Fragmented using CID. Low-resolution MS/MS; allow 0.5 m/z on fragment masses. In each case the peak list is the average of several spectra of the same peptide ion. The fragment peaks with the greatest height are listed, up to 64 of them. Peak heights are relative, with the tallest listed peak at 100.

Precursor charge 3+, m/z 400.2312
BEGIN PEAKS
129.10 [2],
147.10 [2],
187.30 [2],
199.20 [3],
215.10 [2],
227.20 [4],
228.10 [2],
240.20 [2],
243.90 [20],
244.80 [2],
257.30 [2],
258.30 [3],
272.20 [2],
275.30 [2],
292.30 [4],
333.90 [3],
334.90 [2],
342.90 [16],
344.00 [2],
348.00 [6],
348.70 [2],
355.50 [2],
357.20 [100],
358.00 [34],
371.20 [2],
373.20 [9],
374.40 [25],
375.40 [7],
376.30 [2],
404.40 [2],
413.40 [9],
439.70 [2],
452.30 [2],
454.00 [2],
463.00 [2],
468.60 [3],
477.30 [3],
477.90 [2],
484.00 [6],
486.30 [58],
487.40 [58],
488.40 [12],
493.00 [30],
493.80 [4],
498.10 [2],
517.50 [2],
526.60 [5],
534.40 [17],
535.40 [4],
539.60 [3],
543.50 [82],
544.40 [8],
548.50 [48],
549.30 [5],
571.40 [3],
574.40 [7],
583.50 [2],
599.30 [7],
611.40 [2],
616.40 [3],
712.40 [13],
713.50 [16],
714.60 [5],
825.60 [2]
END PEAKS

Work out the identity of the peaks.
147.10 (y1 +K), 275.30 (y2 +Q), 374.40 (y3 +V), 487.40 (y4 +L), 616.40 (y5 +E), 713.50 (y6 +P), 493.00 (y8(2+) +RD), 543.50 (y9(2+) +T), 371.20 (b3 +LTR), 486.30 (b4 +D), 243.90 (b4(2+)), 583.50 (b5 +P), 292.30 (b5(2+)), 712.40 (b6 +E), 413.40 (b7(2+) +L), 258.30 (y2-17), 534.40 (y9-18(2+)), 375.40 (y3+i), 488.40 (y4+i), 714.60 (y6+i)

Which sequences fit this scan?
1. LTRDPELVQK, probability 0.99

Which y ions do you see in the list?
y1, y2, y3, y4, y5, y6, y8 and y9.

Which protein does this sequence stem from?
Uncharacterized protein C23H3.15c (SPAC23H3.15c, P78890), residues 303 to 312.

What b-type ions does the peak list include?
b3, b4, b5, b6 and b7.

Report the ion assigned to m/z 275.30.
m/z 275.30 is due to y2, that is, the last 2 residues (QK), charge 1+.